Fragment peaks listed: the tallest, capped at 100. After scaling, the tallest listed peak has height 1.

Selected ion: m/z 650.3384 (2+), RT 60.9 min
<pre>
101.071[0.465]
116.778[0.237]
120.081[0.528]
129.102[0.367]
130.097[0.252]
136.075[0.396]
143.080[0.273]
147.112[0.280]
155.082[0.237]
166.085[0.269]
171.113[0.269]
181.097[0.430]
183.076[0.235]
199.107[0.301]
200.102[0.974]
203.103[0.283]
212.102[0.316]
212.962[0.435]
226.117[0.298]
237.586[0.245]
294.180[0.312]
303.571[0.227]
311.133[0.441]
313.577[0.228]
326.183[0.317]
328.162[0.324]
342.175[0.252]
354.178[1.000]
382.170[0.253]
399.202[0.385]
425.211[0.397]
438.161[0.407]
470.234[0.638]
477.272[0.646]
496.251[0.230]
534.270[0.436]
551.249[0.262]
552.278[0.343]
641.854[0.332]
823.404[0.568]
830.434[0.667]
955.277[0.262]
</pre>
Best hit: AQQAAPGGAAPTIF
Match confidence: fairly confident
Also possible: none in contention
Molecular formula: C58H90N16O18; Theoretical neutral mass: 1298.6619 Da; Share of listed intensity explained: 50%; Cleavages seen: 6 of 13; Protein match: Adenosine 5'-monophosphoramidase HINT2 (HINT2, Q8SQ21); Species: Bos taurus; Termini: one end was not made by the enzyme; Order not fixed by the main ion series: A1-Q2, P6-A10, P11-I13
Interpreted peaks: 101.071 imm Q; 120.081 imm F; 166.085 y1+; 183.076 b2-NH3+; 200.102 b2+; 212.102 int(PGG); 226.117 int(APG); 311.133 b3-NH3+; 328.162 b3+; 354.178 int(PGGAA); 382.170 b4-NH3+; 399.202 b4+; 470.234 b5+; 477.272 y4+; 823.404 b10+; 830.434 y9+

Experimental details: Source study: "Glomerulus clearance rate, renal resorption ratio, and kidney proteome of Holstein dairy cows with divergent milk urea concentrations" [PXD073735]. The sample material stems from Bos taurus. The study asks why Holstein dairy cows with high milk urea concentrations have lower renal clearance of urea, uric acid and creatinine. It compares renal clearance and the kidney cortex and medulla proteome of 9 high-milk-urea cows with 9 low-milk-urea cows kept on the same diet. The sample: strain: German Holstein; material: kidney cortex and medulla; medium: total mixed ration, 15% crude protein. Cleavage enzyme: trypsin. MS instrument: Q Exactive HF.